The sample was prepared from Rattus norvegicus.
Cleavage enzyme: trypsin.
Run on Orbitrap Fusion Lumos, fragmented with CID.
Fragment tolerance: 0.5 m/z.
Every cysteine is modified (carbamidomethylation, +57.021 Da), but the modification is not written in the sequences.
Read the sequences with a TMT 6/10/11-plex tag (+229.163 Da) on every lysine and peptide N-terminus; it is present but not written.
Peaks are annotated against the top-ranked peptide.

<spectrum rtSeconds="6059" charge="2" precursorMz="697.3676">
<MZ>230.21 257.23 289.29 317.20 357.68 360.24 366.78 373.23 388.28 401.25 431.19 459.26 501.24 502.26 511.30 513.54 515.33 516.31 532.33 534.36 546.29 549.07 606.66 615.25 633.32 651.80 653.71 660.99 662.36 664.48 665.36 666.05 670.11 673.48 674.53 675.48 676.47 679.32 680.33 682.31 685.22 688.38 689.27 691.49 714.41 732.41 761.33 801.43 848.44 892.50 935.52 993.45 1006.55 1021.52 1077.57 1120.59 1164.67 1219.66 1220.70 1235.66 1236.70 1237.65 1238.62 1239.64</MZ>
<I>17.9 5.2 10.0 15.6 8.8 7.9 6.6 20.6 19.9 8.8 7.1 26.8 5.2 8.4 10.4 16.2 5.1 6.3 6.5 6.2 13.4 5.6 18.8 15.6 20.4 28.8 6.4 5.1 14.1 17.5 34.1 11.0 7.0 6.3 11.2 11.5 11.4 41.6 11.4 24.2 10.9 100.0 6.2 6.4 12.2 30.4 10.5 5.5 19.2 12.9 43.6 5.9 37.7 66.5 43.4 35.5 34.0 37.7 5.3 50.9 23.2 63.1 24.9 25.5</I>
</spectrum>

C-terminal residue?
Arginine (R)

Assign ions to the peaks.
- y3 +VVR, 373.23
- y4 +E, 502.26
- y5 +C, 662.36
- y6 +V, 761.33
- y7 +S, 848.44
- y8 +S, 935.52
- y9 +A, 1006.55
- y10 +A, 1077.57
- b1 +S, 317.20
- b2 +A, 388.28
- b3 +A, 459.26
- b4 +S, 546.29
- b5 +S, 633.32
- b6 +V, 732.41
- b7 +C, 892.50
- b8 +E, 1021.52
- b9 +V, 1120.59
- b10 +V, 1219.66
- y2-17, 257.23
- b6-18, 714.41
- a1, 289.29
- a2, 360.24
- a3, 431.19
- a8, 993.45
- precursor-18^2, 688.38
- b10+i, 1220.70

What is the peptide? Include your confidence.
SAASSVCEVVR, firm, 99%